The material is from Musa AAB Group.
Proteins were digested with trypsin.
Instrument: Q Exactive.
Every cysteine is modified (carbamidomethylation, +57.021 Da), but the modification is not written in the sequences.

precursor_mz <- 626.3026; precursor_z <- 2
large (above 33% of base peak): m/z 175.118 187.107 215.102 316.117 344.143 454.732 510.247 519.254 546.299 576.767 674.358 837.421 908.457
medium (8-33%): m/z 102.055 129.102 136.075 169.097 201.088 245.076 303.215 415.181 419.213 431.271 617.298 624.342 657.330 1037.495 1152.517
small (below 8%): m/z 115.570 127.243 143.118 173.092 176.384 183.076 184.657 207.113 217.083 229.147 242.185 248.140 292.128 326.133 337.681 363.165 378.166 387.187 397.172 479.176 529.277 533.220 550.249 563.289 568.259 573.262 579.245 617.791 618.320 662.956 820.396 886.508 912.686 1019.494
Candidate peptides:
- VDEAYQDQKR - 99%
Modified residues: none; Elemental formula: C52H82N16O20; Calculated monoisotopic mass: 1250.5891 Da; Share of listed intensity explained: 87%; Backbone bonds with an ion: 9 of 9; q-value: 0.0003; From protein: Alpha-1,4 glucan phosphorylase (GSMUA_145150.1, A0A804IYT3); Residues: 952-961; Order not fixed by the main ion series: none
Peak assignments: b2 (215.10) | y6 (837.42) | y5 (674.36) | y9^2 (576.77) | b3 (344.14) | y7 (908.46) | y8^2 (519.25) | y4 (546.30) | y1 (175.12) | a2 (187.11) | y7^2 (454.73) | y8-18^2 (510.25) | y8 (1037.50) | b4 (415.18) | y3 (431.27) | int DE (245.08) | y6^2 (419.21) | immonium Y (136.08) | y9 (1152.52) | immonium E (102.06) | y2 (303.22) | int EA (201.09) | precursor-18^2 (617.30) | y5-17 (657.33) | int DEAY (479.18) | y9-17^2 (568.26) | precursor-17^2 (617.79) | y6-17 (820.40) | b4-18 (397.17) | int DE-28 (217.08) | y8-18 (1019.49) | b3-18 (326.13) | a4 (387.19) | y5^2 (337.68) | int EA-18 (183.08) | int AYQ (363.17) | int YQ (292.13) | int EA-28 (173.09) | y4-17 (529.28)